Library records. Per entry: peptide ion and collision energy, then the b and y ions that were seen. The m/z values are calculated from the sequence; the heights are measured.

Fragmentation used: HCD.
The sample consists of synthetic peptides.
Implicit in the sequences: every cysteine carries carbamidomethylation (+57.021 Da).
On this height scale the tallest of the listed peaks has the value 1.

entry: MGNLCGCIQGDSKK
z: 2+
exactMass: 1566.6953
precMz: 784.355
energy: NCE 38
147.113 / 0.11 (y1),
189.069 / 0.22 (b2),
275.208 / 0.10 (y2),
303.112 / 1.00 (b3),
362.240 / 0.23 (y3),
416.196 / 0.21 (b4),
477.267 / 0.06 (y4),
534.288 / 0.31 (y5),
576.760 / 0.07 (y10++),
662.347 / 0.19 (y6),
775.431 / 0.16 (y7),
935.461 / 0.10 (y8),
992.483 / 0.62 (y9),
1152.514 / 0.63 (y10),
1265.598 / 0.12 (y11)
//

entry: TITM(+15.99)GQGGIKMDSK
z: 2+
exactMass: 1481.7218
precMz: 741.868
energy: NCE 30
147.113 / 0.40 (y1),
215.139 / 0.46 (b2),
234.145 / 0.94 (y2),
349.172 / 0.33 (y3),
480.212 / 0.16 (y4),
584.278 / 0.11 (y11++),
608.307 / 0.36 (y5),
634.802 / 1.00 (y12++),
835.434 / 0.45 (y8),
1020.514 / 0.45 (y10),
1249.592 / 0.26 (b12),
1268.597 / 0.32 (y12)
//

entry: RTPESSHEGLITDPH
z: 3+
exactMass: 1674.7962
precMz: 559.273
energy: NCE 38
156.077 / 0.70 (y1),
242.629 / 0.01 (b4++),
253.130 / 0.98 (y2),
258.156 / 0.04 (b2),
286.145 / 0.01 (b5++),
368.156 / 0.02 (y3),
376.701 / 0.01 (y7++),
398.191 / 0.24 (b7++),
462.712 / 0.33 (b8++),
469.204 / 0.06 (y4),
484.251 / 0.06 (b4),
491.223 / 1.00 (b9++),
509.751 / 0.01 (y9++),
547.765 / 0.26 (b10++),
553.267 / 0.02 (y10++),
571.283 / 0.04 (b5),
582.288 / 0.02 (y5),
604.307 / 0.03 (b11++),
654.831 / 0.01 (b12++),
658.315 / 0.21 (b6),
695.372 / 0.01 (y6),
712.344 / 0.05 (b13++),
752.394 / 0.02 (y7),
760.355 / 0.01 (y14++),
760.871 / 0.01 (b14++),
795.374 / 0.06 (b7),
881.436 / 0.01 (y8),
924.417 / 0.02 (b8),
981.438 / 0.02 (b9),
1094.522 / 0.02 (b10),
1207.607 / 0.01 (b11),
1423.681 / 0.01 (b13)
//

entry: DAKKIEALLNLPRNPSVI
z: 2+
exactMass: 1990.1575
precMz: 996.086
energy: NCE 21
415.255 / 0.10 (y4),
443.261 / 0.07 (b4),
529.298 / 0.04 (y5),
556.345 / 0.12 (b5),
685.388 / 0.12 (b6),
685.399 / 0.12 (y6),
756.425 / 0.09 (b7),
782.452 / 0.65 (y7),
788.962 / 0.09 (b14++),
837.489 / 0.03 (b15++),
839.007 / 0.14 (y15++),
869.509 / 0.13 (b8),
881.005 / 0.12 (b16++),
895.536 / 0.16 (y8),
903.054 / 0.03 (y16++),
930.539 / 1.00 (b17++),
938.573 / 0.31 (y17++),
982.593 / 0.20 (b9),
1009.579 / 0.21 (y9),
1096.636 / 0.09 (b10),
1122.663 / 0.17 (y10),
1209.720 / 0.43 (b11),
1235.747 / 0.07 (y11),
1306.773 / 0.08 (b12),
1306.784 / 0.08 (y12)
//

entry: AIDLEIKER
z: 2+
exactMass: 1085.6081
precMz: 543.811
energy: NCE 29
175.119 / 0.09 (y1),
185.128 / 0.25 (b2),
273.174 / 0.01 (y4++),
300.155 / 0.36 (b3),
304.162 / 0.07 (y2),
337.695 / 0.02 (y5++),
394.237 / 0.19 (y6++),
413.239 / 0.04 (b4),
432.257 / 0.15 (y3),
451.751 / 0.47 (y7++),
508.293 / 0.18 (y8++),
542.282 / 0.08 (b5),
545.341 / 0.32 (y4),
655.366 / 0.01 (b6),
674.383 / 0.41 (y5),
787.467 / 0.25 (y6),
902.494 / 1.00 (y7),
912.504 / 0.02 (b8),
1015.578 / 0.01 (y8)
//

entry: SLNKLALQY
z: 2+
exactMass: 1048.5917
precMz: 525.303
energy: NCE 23
182.081 / 0.86 (y1),
201.123 / 0.63 (b2),
310.140 / 0.41 (y2),
314.195 / 0.02 (b6++),
315.166 / 0.05 (b3),
370.737 / 0.15 (b7++),
423.224 / 0.20 (y3),
425.245 / 0.02 (y7++),
434.766 / 0.65 (b8++),
443.261 / 0.09 (b4),
481.787 / 0.04 (y8++),
494.261 / 0.06 (y4),
556.345 / 0.16 (b5),
607.345 / 0.07 (y5),
627.382 / 0.59 (b6),
735.440 / 0.12 (y6),
740.466 / 0.96 (b7),
849.483 / 1.00 (y7),
868.525 / 0.90 (b8)
//

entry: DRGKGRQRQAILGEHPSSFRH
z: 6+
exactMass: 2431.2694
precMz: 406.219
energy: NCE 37
156.077 / 1.00 (y1),
244.126 / 0.07 (y6+++),
272.135 / 0.03 (b2),
273.643 / 0.05 (y4++),
312.178 / 0.06 (y2),
317.159 / 0.06 (y5++),
318.850 / 0.08 (b8+++),
361.536 / 0.09 (b9+++),
365.685 / 0.07 (y6++),
385.215 / 0.17 (b10+++),
422.909 / 0.07 (b11+++),
459.246 / 0.10 (y3),
460.604 / 0.05 (b12+++),
477.771 / 0.04 (b8++),
479.611 / 0.18 (b13+++),
522.625 / 0.20 (b14+++),
546.278 / 0.25 (y4),
577.318 / 0.04 (b10++),
633.310 / 0.39 (y5),
633.861 / 0.06 (b11++),
718.913 / 0.04 (b13++),
730.363 / 0.11 (y6)
//

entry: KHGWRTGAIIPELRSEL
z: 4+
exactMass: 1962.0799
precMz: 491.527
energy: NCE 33
132.102 / 0.11 (y1),
266.161 / 0.05 (b2),
298.828 / 0.01 (b8+++),
309.184 / 0.01 (y5++),
323.183 / 0.01 (b3),
333.185 / 0.01 (b5++),
348.177 / 0.01 (y3),
412.220 / 0.01 (b7++),
422.232 / 0.57 (y7++),
447.738 / 0.35 (b8++),
478.774 / 0.01 (y8++),
504.278 / 1.00 (y4),
504.280 / 1.00 (b9++),
539.311 / 0.01 (b14+++),
560.822 / 0.27 (b10++),
568.322 / 0.01 (b15+++),
599.346 / 0.01 (y11++),
609.349 / 0.01 (b11++),
611.336 / 0.02 (b16+++),
612.336 / 0.01 (y16+++),
617.362 / 0.28 (y5),
665.363 / 0.01 (b5),
673.870 / 0.01 (b12++),
746.404 / 0.18 (y6),
843.457 / 0.44 (y7),
849.470 / 0.01 (y15++),
894.469 / 0.06 (b8),
1007.553 / 0.06 (b9),
1120.637 / 0.01 (b10)
//